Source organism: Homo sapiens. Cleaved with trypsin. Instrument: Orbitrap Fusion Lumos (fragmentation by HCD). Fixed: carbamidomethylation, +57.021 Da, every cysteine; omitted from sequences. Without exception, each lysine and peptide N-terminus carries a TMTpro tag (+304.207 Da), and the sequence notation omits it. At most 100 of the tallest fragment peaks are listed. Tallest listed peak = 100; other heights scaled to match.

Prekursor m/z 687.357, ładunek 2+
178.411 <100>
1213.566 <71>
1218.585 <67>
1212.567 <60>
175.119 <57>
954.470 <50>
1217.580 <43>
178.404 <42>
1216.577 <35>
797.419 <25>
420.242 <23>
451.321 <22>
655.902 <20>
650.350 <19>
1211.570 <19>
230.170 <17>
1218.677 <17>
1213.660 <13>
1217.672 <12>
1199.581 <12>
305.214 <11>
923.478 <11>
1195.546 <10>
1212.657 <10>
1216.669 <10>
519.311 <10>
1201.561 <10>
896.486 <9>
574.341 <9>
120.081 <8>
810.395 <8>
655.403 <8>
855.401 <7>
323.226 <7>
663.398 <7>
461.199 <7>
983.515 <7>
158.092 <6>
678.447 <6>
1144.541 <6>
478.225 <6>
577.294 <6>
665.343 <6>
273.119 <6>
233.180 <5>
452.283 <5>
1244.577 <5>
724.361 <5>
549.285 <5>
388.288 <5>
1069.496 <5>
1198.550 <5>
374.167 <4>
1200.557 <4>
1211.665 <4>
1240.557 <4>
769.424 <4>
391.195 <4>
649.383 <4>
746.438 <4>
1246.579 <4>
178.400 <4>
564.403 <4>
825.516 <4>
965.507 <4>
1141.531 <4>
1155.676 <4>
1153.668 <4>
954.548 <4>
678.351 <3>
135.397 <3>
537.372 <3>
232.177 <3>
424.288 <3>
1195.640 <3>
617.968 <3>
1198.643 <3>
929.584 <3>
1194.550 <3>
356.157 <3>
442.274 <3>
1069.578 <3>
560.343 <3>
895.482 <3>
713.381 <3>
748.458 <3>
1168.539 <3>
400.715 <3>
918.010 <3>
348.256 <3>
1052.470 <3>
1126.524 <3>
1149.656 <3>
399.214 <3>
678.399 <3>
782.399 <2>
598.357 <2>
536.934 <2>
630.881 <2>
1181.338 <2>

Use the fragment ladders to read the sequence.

The precursor at m/z 687.357, charge 2+, has a neutral mass of 1372.699 Da.

The y ladder begins at 19.018 (water plus a proton) and is read from the C-terminus:
y1 175.119: +156.101 = R
y3 391.195: +216.076 = a gap that may be D + T, or E + S (this step gives no order)
y4 478.225: +87.030 = S
y5 577.294: +99.069 = V
y6 724.361: +147.067 = F
y7 855.401: +131.040 = M
y8 954.470: +99.069 = V
Subtract the last y ion from the whole peptide (MH+): 419.24 = D with the terminal +304.21

Beginning at a proton (1.007), read the b ions from the N-terminus:
b1 420.242: +419.235 = D with the terminal +304.21
b2 519.311: +99.069 = V
b3 650.350: +131.039 = M
b4 797.419: +147.069 = F
b5 896.486: +99.067 = V
b6 983.515: +87.029 = S
From the end of the b ladder to the whole peptide (MH+, less water): 372.18 = a stretch that the mass alone does not identify

Putting the steps together: DVMFVS[216.076 Da]R. This is not a full sequence.

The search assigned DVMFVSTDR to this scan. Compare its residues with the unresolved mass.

216.076: TD, 216.075 by calculation
Calculated mass 1372.698 Da; observed 1372.699 Da.

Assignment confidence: 99%
Fragment annotation: 175.119 y1; 954.470 y8; 797.419 b4; 420.242 b1; 650.350 b3; 305.214 intact tag; 519.311 b2; 896.486 b5; 120.081 imm(F); 855.401 y7; 461.199 y4-NH3; 983.515 b6; 158.092 y1-NH3; 478.225 y4; 577.294 y5; 273.119 y2-NH3; 724.361 y6; 374.167 y3-NH3; 769.424 a4; 391.195 y3; 965.507 b6-H2O; 678.351 p-H2O²⁺